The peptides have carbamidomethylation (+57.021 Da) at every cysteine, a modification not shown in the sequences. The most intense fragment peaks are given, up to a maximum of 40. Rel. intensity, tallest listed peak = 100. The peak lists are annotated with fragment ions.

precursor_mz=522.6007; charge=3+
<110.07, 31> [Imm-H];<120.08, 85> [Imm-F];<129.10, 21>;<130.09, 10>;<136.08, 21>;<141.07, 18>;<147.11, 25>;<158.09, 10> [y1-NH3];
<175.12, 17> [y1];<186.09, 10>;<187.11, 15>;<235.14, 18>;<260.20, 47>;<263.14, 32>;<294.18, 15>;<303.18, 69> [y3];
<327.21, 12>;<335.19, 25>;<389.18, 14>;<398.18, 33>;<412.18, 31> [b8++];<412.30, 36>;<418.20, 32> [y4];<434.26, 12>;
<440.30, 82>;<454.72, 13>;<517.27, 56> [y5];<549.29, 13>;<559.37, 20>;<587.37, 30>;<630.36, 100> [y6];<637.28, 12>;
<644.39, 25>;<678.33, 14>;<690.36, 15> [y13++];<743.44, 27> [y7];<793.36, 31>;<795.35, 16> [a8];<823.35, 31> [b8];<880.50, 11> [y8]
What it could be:
1. ADGGHTFHILVDAGR (prob. 99%)
Modified residues: none
Formula: C68H104N22O21
Calculated mass: 1564.7746 Da
Backbone bonds with an ion: 8 of 14

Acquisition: Sample species: Homo sapiens. Fragmentation technique: HCD.